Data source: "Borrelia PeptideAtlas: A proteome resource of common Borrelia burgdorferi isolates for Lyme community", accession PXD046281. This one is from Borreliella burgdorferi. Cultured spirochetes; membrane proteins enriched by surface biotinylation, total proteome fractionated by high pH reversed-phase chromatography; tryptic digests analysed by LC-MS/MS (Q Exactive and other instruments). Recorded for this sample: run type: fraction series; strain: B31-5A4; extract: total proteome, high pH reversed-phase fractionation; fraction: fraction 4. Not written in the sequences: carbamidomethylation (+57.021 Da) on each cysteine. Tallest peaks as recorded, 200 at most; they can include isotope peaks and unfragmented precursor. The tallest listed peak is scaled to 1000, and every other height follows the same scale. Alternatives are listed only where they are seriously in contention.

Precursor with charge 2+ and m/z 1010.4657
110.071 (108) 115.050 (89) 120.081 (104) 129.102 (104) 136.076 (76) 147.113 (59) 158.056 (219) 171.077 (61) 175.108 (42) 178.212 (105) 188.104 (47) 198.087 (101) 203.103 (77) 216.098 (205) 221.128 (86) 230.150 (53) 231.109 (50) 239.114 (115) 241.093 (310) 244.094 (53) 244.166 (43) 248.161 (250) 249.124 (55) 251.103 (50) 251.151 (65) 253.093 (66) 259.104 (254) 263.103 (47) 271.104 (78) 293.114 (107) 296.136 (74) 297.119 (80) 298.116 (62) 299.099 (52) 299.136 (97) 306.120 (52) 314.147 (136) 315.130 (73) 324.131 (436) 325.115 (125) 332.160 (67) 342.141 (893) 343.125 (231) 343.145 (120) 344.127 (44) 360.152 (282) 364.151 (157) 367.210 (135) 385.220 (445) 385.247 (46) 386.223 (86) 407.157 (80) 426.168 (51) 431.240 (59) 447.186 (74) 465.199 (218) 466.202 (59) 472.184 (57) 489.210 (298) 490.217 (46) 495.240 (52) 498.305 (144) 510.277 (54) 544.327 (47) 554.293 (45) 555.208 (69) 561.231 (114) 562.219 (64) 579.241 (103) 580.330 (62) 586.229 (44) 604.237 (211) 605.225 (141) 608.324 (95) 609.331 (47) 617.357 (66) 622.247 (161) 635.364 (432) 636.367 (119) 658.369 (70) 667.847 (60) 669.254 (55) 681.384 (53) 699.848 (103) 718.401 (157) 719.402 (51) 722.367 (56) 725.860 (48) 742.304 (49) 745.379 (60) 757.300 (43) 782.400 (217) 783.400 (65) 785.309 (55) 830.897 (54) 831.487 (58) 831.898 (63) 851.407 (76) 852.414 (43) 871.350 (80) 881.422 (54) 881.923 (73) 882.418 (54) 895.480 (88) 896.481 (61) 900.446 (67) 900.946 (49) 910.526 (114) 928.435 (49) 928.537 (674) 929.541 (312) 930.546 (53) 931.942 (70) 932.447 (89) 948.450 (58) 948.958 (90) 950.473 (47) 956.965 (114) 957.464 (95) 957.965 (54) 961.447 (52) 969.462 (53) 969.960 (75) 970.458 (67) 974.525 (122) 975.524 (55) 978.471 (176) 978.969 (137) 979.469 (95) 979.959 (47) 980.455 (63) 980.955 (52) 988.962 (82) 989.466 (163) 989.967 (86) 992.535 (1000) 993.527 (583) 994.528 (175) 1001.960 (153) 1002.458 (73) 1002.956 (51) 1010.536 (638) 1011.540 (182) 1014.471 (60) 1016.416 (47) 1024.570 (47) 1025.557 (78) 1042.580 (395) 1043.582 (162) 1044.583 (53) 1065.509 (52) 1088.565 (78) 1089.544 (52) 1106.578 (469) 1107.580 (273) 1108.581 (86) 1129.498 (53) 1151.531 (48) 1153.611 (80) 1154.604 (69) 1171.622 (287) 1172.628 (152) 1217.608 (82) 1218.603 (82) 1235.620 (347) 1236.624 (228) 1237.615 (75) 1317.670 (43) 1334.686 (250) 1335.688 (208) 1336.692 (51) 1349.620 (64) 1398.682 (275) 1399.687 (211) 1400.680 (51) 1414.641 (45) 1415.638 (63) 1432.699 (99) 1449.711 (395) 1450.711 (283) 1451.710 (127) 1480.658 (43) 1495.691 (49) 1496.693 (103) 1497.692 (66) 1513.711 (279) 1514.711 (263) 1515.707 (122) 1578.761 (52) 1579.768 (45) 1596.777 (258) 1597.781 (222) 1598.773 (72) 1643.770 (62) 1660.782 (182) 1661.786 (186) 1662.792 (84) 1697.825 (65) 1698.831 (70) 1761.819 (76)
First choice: [Acetyl]-N[Deamidated]TTFDYENPLM[Oxidation]HIHTK [90%]
Chemical formula: C89H130N22O30S; Explained intensity: 60%; Precursor neutral mass: 2018.917 Da; Order taken from the database: none
Ion assignments:
  110.07 imm. H
  120.08 imm. F
  129.10 y1-H2O
  136.08 imm. Y
  147.11 y1
  175.11 int TT-CO
  203.10 int TT
  216.10 int EN-CO
  221.13 int TF-CO
  230.15 y2-H2O
  231.11 int TF-H2O
  239.11 int HT
  244.09 int EN
  248.16 y2
  249.12 int TF
  251.15 int HI
  263.10 int FD
  293.11 int YE
  364.15 int TFD
  367.21 y3-H2O
  385.22 y3
  386.22 y3 isotope
  407.16 int YEN
  426.17 int FDY
  465.20 int TTFD
  466.20 int TTFD isotope
  495.24 int PLM[Oxidation]H
  498.31 y4
  555.21 int FDYE
  608.32 int PLM[Oxidation]HI
  609.33 int PLM[Oxidation]HI isotope
  617.36 y5-H2O
  635.36 y5
  636.37 y5 isotope
  667.85 y11-CH4SO²⁺
  699.85 y11²⁺
  718.40 y6-CH4SO
  719.40 y6-CH4SO isotope
  745.38 int PLM[Oxidation]HIH
  782.40 y6
  783.40 y6 isotope
  830.90 y13²⁺
  831.49 y7-CH4SO
  881.42 y14²⁺
  881.92 y14²⁺ isotope
  882.42 y14²⁺ 2nd isotope
  895.48 y7
  896.48 y7 isotope
  928.54 y8-CH4SO
  929.54 y8-CH4SO isotope
  930.55 y8-CH4SO 2nd isotope
  931.94 y15²⁺
  932.45 y15²⁺ isotope
  974.53 y8-H2O
  975.52 y8-H2O isotope
  978.47 precursor-CH4SO²⁺
  978.97 precursor-CH4SO²⁺ isotope
  979.47 precursor-CH4SO²⁺ 2nd isotope
  979.96 precursor-CH4SO²⁺ 3rd isotope
  992.54 y8
  993.53 y8 isotope
  994.53 y8 2nd isotope
  1042.58 y9-CH4SO
  1043.58 y9-CH4SO isotope
  1044.58 y9-CH4SO 2nd isotope
  1088.57 y9-H2O
  1089.54 y9-NH3
  1106.58 y9
  1107.58 y9 isotope
  1108.58 y9 2nd isotope
  1171.62 y10-CH4SO
  1172.63 y10-CH4SO isotope
  1217.61 y10-H2O
  1218.60 y10-H2O isotope
  1235.62 y10
  1236.62 y10 isotope
  1237.62 y10 2nd isotope
  1334.69 y11-CH4SO
  1335.69 y11-CH4SO isotope
  1336.69 y11-CH4SO 2nd isotope
  1398.68 y11
  1399.69 y11 isotope
  1400.68 y11 2nd isotope
  1449.71 y12-CH4SO
  1450.71 y12-CH4SO isotope
  1451.71 y12-CH4SO 2nd isotope
  1495.69 y12-H2O
  1496.69 y12-NH3
  1497.69 y12-NH3 isotope
  1513.71 y12
  1514.71 y12 isotope
  1515.71 y12 2nd isotope
  1596.78 y13-CH4SO
  1597.78 y13-CH4SO isotope
  1598.77 y13-CH4SO 2nd isotope
  1660.78 y13
  1661.79 y13 isotope
  1662.79 y13 2nd isotope
  1697.83 y14-CH4SO
  1698.83 y14-CH4SO isotope
  1761.82 y14